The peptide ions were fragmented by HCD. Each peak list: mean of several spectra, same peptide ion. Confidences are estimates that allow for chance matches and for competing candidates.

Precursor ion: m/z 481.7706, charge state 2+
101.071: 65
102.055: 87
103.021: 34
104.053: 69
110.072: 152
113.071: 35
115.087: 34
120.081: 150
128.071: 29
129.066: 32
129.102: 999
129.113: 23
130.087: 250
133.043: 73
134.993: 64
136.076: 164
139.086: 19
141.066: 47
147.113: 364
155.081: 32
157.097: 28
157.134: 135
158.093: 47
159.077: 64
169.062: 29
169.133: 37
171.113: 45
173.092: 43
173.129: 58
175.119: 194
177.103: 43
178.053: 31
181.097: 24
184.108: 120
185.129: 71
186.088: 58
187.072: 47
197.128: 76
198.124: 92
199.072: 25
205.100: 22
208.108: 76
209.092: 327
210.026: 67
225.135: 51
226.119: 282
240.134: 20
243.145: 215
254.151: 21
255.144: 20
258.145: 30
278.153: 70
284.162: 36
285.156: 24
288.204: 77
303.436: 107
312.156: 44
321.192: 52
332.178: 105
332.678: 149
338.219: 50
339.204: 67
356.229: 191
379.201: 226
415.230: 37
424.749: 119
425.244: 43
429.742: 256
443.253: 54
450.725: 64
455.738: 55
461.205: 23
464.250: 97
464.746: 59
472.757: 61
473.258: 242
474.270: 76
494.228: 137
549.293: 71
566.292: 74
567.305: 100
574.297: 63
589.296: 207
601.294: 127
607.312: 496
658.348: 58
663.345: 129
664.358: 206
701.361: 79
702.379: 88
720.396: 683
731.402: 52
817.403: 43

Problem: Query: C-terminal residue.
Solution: Lysine, written K.

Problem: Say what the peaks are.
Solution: {"104.053": "immonium M", "129.102": "y_1-H2O", "130.087": "y_1-NH3", "147.113": "y_1", "225.135": "b_2-H2O", "226.119": "b_2-NH3", "243.145": "b_2", "278.153": "y_2", "284.162": "b_5-NH3(2+)", "338.219": "b_3-H2O", "339.204": "b_3-NH3", "356.229": "b_3", "379.201": "y_3", "424.749": "y_7(2+)", "425.244": "y_7(2+) isotope", "443.253": "internal IIDT", "461.205": "internal IDTM", "473.258": "precursor-NH3(2+)", "494.228": "y_4", "589.296": "y_5-H2O", "607.312": "y_5", "702.379": "y_6-H2O", "720.396": "y_6"}

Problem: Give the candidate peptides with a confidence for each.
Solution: NKIIDTMK
Estimated probability: 0.99

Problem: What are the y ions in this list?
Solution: y1, y2, y3, y4, y5, y6 and y7.

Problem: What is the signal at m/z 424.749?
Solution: The ion y_7(2+) accounts for m/z 424.749: the last 7 residues (KIIDTMK), charge 2+.